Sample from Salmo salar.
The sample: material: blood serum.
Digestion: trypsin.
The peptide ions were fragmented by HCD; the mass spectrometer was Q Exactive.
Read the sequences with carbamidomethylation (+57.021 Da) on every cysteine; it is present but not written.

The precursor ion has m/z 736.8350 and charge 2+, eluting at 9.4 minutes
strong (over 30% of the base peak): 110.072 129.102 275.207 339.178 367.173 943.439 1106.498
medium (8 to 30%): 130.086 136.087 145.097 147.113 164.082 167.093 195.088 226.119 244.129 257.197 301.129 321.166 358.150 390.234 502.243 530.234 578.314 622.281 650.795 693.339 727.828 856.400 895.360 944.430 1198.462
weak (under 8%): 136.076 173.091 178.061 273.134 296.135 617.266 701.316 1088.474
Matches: {"ATGHYSYDSTDKK": "99%"}
Mods: none
Theoretical neutral mass: 1471.6579 Da
Bonds covered: 11 of 12
Observed mass: 1471.655 Da
Order not shown by the fragments: S9-T10
Fragment annotation:
- y1-H2O, 129.102
- y2, 275.207
- y9, 1106.498
- imm(H), 110.072
- y8, 943.439
- b4, 367.173
- a4, 339.178
- y1, 147.113
- int GH-CO, 167.093
- int GH, 195.088
- b5, 530.234
- y11²⁺, 650.795
- b11, 1198.462
- y5, 578.314
- a5, 502.243
- precursor-H2O²⁺, 727.828
- y10²⁺, 622.281
- int DK, 244.129
- y1-NH3, 130.086
- y2-H2O, 257.197
- int HY, 301.129
- a2, 145.097
- b8, 895.360
- y7, 856.400
- int GHY, 358.150
- y6, 693.339
- y3, 390.234
- int TGH, 296.135
- b6, 617.266
- imm(Y), 136.076
- int HY-CO, 273.134
- y12²⁺, 701.316
- b2, 173.091